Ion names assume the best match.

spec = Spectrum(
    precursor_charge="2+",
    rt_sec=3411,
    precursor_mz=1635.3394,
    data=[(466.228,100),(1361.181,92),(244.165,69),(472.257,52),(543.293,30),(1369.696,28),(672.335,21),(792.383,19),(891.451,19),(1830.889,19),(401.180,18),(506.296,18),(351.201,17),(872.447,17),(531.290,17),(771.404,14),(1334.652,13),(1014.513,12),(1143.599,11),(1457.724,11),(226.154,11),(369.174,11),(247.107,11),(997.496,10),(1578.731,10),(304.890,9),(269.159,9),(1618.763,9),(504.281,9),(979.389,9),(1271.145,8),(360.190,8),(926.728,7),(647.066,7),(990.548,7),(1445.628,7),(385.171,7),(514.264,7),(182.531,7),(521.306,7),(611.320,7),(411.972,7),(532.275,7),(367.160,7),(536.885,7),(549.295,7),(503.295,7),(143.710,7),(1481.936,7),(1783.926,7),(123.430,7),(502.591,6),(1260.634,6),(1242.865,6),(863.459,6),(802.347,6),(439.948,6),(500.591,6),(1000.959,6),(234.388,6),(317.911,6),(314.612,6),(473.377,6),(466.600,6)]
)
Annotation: y2 +PK 244.165, y4 +PM 472.257, y5 +A 543.293, y6 +E 672.335, y7 +V 771.404, y8 +T 872.447, y11 +GTL 1143.599, y13 +PE 1369.696, y18 1830.889, y27²⁺ 1361.181, b4 549.295, b9 1014.513, y2-H2O 226.154, b4-H2O 531.290, b4-NH3 532.275, b9-NH3 997.496, a4 521.306, PPGV internal 351.201, PGVD internal 369.174, PEGT internal 385.171, PPGVD internal 466.228
Possible identities:
#1 [Carbamyl]-KYTLPPGVDPTQVSSSLSPEGTLTVEAPMPK [55%]
#2 K[Carbamyl]YTLPPGVDPTQVSSSLSPEGTLTVEAPMPK [35%]
Protein: Heat shock protein beta-1 (HSPB1, P04792)
Organism: Homo sapiens

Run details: The sample was prepared from Homo sapiens. Experimental condition: clinical group: histologically normal; time: fetal; material: testis; extract: basic reversed-phase peptide fractionation; method: basic reversed-phase fractionation, LTQ Orbitrap Elite; fraction: 27. The proteins had been digested by trypsin. Fragmentation was carried out by HCD.